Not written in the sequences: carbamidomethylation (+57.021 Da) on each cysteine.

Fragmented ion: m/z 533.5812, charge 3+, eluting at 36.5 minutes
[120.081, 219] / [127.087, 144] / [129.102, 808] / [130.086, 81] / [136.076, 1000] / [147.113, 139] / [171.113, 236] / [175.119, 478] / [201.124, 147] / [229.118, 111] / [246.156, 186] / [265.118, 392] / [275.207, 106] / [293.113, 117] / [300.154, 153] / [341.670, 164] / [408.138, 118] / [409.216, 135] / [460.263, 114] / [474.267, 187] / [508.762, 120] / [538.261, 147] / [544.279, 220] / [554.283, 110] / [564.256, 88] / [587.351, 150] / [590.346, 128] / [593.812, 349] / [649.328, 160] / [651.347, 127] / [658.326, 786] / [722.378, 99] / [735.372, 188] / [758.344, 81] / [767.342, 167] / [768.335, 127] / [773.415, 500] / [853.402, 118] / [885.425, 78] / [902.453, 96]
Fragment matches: 175.119 (y1 +R); 409.216 (y3 +AY); 538.261 (y4 +E); 651.347 (y5 +L); 853.402 (y7 +SD); 300.154 (b5²⁺); 120.081 (imm(F)); 136.076 (imm(Y))
Peptide call: KHDAFM(+15.99)SDLEAYR
Reliability: 99%
Modifications: oxidation on M6; Formula: C69H103N19O23S; Precursor error: +1.4 ppm; Share of listed intensity explained: 27%; Bond coverage: 6 of 12; Measured neutral mass: 1597.722 Da; Order not fixed by the main ion series: K1-F5, S7-D8, A11-Y12

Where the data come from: The sample analysed here came from Dreissena polymorpha. Enzymatic digestion was performed using trypsin. MS used: Q Exactive.